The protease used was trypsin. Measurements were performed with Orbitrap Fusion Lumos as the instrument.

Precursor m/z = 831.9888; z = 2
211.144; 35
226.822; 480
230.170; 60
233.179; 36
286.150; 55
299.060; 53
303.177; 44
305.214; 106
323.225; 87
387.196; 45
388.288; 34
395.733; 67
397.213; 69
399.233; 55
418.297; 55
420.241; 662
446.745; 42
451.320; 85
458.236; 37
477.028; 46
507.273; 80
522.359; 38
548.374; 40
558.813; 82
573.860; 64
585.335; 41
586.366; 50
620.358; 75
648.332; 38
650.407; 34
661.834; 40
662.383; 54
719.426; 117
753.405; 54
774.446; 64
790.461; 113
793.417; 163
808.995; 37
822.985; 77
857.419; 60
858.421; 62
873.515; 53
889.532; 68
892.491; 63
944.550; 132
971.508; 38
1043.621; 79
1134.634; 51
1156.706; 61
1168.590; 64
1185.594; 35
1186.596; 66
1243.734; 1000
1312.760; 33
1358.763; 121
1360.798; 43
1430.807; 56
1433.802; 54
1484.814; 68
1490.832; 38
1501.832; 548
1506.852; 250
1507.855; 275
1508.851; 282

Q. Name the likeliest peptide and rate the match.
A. [TMTpro]-N[Deamidated]SLVAVSTGLLQR
Est. probability: 99%
Alternatives: -

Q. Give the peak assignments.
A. 303.177 is y2, 586.366 is y5, 774.446 is y7, 873.515 is y8, 944.550 is y9, 1043.621 is y10, 1156.706 is y11, 1243.734 is y12, 420.241 is b1, 507.273 is b2, 620.358 is b3, 719.426 is b4, 790.461 is b5, 889.532 is b6, 1134.634 is b9, 1360.798 is b11, 286.150 is y2-NH3, 399.233 is y3-NH3, 822.985 is p-H2O(2+), 305.214 is tag ion

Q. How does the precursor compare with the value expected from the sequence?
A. The m/z calculates to 831.9891, so the error is -0.4 ppm.

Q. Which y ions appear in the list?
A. y2, y5, y7, y8, y9, y10, y11 and y12.

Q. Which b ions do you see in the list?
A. b1, b2, b3, b4, b5, b6, b9 and b11.